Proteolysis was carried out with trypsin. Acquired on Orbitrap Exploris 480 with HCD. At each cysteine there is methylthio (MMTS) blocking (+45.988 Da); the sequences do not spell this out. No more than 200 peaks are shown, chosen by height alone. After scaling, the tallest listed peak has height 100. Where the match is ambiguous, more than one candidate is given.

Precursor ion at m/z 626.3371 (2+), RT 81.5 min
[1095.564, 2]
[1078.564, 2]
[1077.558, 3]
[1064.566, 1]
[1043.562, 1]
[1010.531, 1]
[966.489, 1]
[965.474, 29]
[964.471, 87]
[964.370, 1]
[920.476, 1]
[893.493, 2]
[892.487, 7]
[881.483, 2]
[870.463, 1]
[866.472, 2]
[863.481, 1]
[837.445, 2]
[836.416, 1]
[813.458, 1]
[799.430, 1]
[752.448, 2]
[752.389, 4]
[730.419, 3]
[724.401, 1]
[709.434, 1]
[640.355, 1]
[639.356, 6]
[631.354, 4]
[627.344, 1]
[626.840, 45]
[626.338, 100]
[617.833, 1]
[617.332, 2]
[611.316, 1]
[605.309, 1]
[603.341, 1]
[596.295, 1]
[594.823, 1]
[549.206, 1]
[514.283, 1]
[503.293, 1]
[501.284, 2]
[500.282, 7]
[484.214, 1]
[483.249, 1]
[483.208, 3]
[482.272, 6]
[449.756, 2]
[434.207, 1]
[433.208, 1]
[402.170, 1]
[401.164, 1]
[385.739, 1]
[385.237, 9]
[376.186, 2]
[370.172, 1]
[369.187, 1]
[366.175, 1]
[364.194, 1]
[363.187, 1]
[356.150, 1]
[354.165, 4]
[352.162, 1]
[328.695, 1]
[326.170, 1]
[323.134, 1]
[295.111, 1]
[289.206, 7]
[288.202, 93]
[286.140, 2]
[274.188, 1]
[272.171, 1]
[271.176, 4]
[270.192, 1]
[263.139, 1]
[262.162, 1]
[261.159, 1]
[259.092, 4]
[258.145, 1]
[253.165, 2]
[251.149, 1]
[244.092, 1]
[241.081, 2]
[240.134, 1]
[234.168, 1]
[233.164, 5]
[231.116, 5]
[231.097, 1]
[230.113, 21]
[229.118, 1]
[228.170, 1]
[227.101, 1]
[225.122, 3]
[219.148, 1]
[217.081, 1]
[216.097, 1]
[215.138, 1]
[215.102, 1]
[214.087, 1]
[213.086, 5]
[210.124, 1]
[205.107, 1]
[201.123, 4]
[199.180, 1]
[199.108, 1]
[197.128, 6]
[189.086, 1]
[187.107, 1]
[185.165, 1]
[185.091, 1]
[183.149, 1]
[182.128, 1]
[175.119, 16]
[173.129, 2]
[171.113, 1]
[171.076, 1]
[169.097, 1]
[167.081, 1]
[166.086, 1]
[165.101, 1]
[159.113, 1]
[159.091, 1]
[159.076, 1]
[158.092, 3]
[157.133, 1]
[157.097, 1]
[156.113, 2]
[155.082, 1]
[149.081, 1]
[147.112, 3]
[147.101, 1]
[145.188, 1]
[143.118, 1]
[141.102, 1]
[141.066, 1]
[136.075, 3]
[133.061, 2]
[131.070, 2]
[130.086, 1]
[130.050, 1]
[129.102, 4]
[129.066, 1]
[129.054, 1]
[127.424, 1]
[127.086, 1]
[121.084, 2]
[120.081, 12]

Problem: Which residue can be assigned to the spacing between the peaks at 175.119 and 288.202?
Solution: The step is 113.083; leucine or isoleucine (L/I) has residue mass 113.084 and matches it.

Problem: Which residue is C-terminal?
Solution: Arginine, symbol R.

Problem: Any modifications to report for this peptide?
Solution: Yes. To report: cyclisation to pyroglutamate on the N-terminus.

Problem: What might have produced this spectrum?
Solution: (-17.03)-QLEEIRPDLR
Match probability: 99%

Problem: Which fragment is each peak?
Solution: 158.092: y(1)-17; 175.119: y(1); 185.091: internal-PD-28; 197.128: a(2); 201.123: internal-DL-28; 213.086: internal-PD; 225.122: b(2); 229.118: internal-DL; 231.097: internal-EE-28; 241.081: internal-EE-18; 259.092: internal-EE; 270.192: y(2)-18; 271.176: y(2)-17; 288.202: y(2); 289.206: y(2) isotope; 326.170: a(3); 328.695: y(5)^2+; 354.165: b(3); 369.187: internal-RPD; 385.237: y(6)^2+; 385.739: y(6)^2+ isotope; 449.756: y(7)^2+; 482.272: y(4)-18; 483.208: b(4); 484.214: b(4) isotope; 500.282: y(4); 501.284: y(4) isotope; 514.283: y(8)^2+; 596.295: b(5); 617.332: p-18^2+; 617.833: p-18^2+ isotope; 626.338: p^2+; 626.840: p^2+ isotope; 627.344: p^2+ 2nd isotope; 639.356: y(5)-17; 640.355: y(5)-17 isotope; 724.401: a(6); 752.389: b(6); 881.483: y(7)-17; 964.471: b(8); 965.474: b(8) isotope; 1010.531: y(8)-17; 1077.558: b(9); 1078.564: b(9) isotope